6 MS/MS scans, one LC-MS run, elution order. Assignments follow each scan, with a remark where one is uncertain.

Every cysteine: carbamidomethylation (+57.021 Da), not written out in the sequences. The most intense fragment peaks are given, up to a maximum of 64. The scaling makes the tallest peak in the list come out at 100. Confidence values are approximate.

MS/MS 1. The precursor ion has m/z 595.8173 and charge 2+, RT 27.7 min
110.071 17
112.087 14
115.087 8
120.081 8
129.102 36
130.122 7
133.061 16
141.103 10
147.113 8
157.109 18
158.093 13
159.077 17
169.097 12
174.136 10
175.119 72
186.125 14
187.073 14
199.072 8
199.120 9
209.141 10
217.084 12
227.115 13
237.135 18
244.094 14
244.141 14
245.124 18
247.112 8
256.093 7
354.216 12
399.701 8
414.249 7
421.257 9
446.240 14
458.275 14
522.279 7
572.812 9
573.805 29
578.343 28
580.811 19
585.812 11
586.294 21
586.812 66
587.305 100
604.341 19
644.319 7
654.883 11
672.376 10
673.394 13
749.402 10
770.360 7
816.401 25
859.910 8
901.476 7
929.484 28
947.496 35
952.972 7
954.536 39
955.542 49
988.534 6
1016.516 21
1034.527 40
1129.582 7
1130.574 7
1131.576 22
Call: RSPTW[+15.9949]TALSR, 70%
Measured neutral mass: 1189.620 Da
Ion assignments:
| m/z | ion |
|---|---|
| 175.119 | y1 |
| 749.402 | y6 |
| 947.496 | y8 |
| 1034.527 | y9 |
| 244.141 | b2 |
| 644.319 | b5 |
| 816.401 | b7 |
| 929.484 | b8 |
| 1016.516 | b9 |
| 157.109 | y1-H2O |
| 158.093 | y1-NH3 |
| 245.124 | y2-NH3 |
| 227.115 | b2-NH3 |
| 399.701 | b7-H2O++ |
| 586.812 | prec-H2O++ |
| 587.305 | prec-NH3++ |
| 112.087 | R-NH3 immonium |

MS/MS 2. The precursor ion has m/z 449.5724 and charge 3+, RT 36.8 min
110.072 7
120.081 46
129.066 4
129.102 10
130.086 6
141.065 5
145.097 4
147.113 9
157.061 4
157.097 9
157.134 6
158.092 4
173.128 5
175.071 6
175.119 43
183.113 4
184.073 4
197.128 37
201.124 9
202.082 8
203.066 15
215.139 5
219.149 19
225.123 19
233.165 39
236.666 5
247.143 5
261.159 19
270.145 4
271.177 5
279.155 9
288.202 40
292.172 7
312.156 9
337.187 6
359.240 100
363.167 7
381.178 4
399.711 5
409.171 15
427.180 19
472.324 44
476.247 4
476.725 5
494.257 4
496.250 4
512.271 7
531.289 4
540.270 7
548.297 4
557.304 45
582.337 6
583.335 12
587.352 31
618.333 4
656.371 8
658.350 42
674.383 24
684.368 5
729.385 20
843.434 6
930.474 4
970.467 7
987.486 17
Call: IFVGSNATGT[-18.0106]ELR, 65%; alternatively IFVGSNATGTE[-18.0106]LR, 25%
Measured neutral mass: 1345.695 Da
Ion assignments, assuming the first:
| m/z | ion |
|---|---|
| 175.119 | y1 |
| 288.202 | y2 |
| 557.304 | y5 |
| 279.155 | y5++ |
| 658.350 | y6 |
| 729.385 | y7 |
| 843.434 | y8 |
| 987.486 | y10 |
| 261.159 | b2 |
| 930.474 | b10 |
| 158.092 | y1-NH3 |
| 271.177 | y2-NH3 |
| 540.270 | y5-NH3 |
| 970.467 | y10-NH3 |
| 233.165 | a2 |
| 120.081 | F immonium |

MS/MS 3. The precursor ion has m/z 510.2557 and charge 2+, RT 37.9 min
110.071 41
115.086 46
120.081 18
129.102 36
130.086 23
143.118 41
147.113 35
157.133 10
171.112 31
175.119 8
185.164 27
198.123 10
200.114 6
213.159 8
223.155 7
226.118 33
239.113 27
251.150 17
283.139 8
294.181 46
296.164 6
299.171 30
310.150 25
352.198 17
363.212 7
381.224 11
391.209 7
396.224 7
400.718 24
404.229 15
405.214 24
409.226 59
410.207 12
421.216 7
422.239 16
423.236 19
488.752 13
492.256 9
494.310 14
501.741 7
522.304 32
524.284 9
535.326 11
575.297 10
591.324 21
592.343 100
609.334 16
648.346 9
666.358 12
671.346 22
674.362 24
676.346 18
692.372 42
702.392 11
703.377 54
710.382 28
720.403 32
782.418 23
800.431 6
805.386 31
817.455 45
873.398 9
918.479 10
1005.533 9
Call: no confident match
Measured neutral mass: 1018.497 Da

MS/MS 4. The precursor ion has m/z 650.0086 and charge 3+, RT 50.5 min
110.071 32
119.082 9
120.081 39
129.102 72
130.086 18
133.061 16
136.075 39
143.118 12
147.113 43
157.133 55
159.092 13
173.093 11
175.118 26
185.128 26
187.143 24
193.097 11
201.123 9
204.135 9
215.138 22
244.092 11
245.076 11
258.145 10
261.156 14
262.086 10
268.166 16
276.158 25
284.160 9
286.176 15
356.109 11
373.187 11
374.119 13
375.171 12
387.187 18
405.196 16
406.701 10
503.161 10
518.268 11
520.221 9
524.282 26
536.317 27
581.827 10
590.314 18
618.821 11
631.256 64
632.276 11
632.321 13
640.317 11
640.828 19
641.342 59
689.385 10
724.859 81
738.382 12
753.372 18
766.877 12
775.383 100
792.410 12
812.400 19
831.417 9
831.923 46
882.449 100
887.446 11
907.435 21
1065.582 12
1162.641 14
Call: ALTITPDRENVVDFTTR, 99%
Modifications: none; Chemical formula: C84H138N24O29; Precursor mass error: -1.1 ppm; Measured neutral mass: 1947.004 Da
Ion assignments:
| m/z | ion |
|---|---|
| 175.118 | y1 |
| 524.282 | y4 |
| 738.382 | y6 |
| 618.821 | y10++ |
| 724.859 | y12++ |
| 775.383 | y13++ |
| 831.923 | y14++ |
| 882.449 | y15++ |
| 185.128 | b2 |
| 286.176 | b3 |
| 887.446 | b16++ |
| 766.877 | y13-NH3++ |
| 268.166 | b3-H2O |
| 157.133 | a2 |
| 120.081 | F immonium |

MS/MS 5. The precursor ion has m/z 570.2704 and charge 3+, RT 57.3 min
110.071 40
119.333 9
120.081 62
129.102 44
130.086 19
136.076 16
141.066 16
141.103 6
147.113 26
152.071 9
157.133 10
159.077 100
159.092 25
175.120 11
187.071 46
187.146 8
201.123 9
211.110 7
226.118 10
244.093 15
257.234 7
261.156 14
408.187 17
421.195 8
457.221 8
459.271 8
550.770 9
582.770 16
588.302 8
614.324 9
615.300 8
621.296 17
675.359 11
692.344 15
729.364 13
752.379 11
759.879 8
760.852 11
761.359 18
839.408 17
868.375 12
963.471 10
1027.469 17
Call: DAGLWHGMFANVM[+15.9949]NK picked at isotope +2, 90%
Modifications: oxidation on M13; Chemical formula: C75H111N21O21S2; Measured neutral mass: 1707.789 Da (M+2 peak)
Ion assignments:
| m/z | ion |
|---|---|
| 147.113 | y1 |
| 261.156 | y2 |
| 408.187 | y3 |
| 621.296 | y5 |
| 692.344 | y6 |
| 839.408 | y7 |
| 1027.469 | y9 |
| 582.770 | y10++ |
| 760.852 | y13++ |
| 187.071 | b2 |
| 244.093 | b3 |
| 868.375 | b8 |
| 129.102 | y1-H2O |
| 130.086 | y1-NH3 |
| 963.471 | y9-CH4SO |
| 550.770 | y10-CH4SO++ |
| 159.077 | a2 |
| 110.071 | H immonium |
| 120.081 | F immonium |
| 159.092 | W immonium |
| 761.359 | y13++ iso1 |

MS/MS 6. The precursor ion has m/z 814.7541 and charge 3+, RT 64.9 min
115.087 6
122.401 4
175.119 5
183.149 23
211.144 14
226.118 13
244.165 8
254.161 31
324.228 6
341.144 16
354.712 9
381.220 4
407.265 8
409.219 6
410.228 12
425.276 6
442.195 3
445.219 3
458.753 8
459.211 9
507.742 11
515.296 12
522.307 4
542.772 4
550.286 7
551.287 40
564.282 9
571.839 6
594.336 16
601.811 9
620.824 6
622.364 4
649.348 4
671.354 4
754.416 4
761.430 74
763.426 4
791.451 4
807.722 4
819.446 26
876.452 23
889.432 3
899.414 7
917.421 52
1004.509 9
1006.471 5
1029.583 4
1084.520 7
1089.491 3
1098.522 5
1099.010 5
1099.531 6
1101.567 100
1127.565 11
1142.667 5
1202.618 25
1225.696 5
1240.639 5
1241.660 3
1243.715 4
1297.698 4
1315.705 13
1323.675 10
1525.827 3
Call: RPGTLS[+79.9663]PQPLLTPQDPAALSFR, 90%; alternatively RPGT[+79.9663]LSPQPLLTPQDPAALSFR, 10%
Modifications: phosphorylation on S6; Chemical formula: C106H173N30O34P; Precursor mass error: -2.6 ppm; Measured neutral mass: 2441.240 Da
Ion assignments, assuming the first:
| m/z | ion |
|---|---|
| 175.119 | y1 |
| 409.219 | y3 |
| 522.307 | y4 |
| 761.430 | y7 |
| 381.220 | y7++ |
| 876.452 | y8 |
| 1004.509 | y9 |
| 1101.567 | y10 |
| 551.287 | y10++ |
| 1202.618 | y11 |
| 601.811 | y11++ |
| 1315.705 | y12 |
| 1525.827 | y14 |
| 763.426 | y14++ |
| 254.161 | b2 |
| 917.421 | b8 |
| 459.211 | b8++ |
| 507.742 | b9++ |
| 1127.565 | b10 |
| 564.282 | b10++ |
| 1240.639 | b11 |
| 620.824 | b11++ |
| 671.354 | b12++ |
| 542.772 | y10-NH3++ |
| 1297.698 | y12-H2O |
| 649.348 | y12-H2O++ |
| 754.416 | y14-H2O++ |
| 594.336 | b6-H3PO4 |
| 819.446 | b8-H3PO4 |
| 899.414 | b8-H2O |
| 410.228 | b8-H3PO4++ |
| 458.753 | b9-H3PO4++ |
| 1029.583 | b10-H3PO4 |
| 515.296 | b10-H3PO4++ |
| 1142.667 | b11-H3PO4 |
| 571.839 | b11-H3PO4++ |
| 1243.715 | b12-H3PO4 |
| 1323.675 | b12-H2O |
| 622.364 | b12-H3PO4++ |
| 889.432 | a8 |
| 183.149 | int PL-CO |
| 211.144 | int PL |
| 226.118 | int PQ |
| 324.228 | int PLL |
| 341.144 | int PQD |
| 425.276 | int PLLT |
| 442.195 | int TPQD |

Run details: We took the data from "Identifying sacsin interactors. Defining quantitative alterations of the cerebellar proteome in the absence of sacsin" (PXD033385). Species listed for the study: Homo sapiens and Mus musculus. Conditions of this sample: strain: C57BL/6; material: cerebellum; genotype: Sacs knockout; extract: whole tissue lysate (8 M urea); method: Orbitrap Exploris 480. Cleavage enzyme: trypsin. Fragmentation was carried out by HCD.